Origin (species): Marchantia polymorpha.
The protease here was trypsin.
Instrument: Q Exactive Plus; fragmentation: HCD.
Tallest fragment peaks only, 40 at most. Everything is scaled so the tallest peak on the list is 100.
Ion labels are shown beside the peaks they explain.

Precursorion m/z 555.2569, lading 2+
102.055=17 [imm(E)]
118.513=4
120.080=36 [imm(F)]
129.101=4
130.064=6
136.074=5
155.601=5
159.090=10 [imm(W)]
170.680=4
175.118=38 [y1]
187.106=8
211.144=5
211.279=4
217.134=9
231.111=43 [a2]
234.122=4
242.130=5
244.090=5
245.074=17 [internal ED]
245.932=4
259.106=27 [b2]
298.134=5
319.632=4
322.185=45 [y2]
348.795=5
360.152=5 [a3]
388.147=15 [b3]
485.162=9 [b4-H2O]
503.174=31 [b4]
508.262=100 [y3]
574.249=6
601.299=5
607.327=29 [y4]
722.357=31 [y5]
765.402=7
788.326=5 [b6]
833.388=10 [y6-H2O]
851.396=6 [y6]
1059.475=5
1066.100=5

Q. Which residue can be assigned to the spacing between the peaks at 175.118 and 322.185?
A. The observed gap, 147.067, agrees with the residue mass of phenylalanine (F), 147.068.

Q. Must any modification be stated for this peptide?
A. Yes. Modification entry: cyclisation to pyroglutamate on the N-terminus.

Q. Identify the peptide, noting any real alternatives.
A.
* (pyro)-QFEDVWFR (prob. 99%)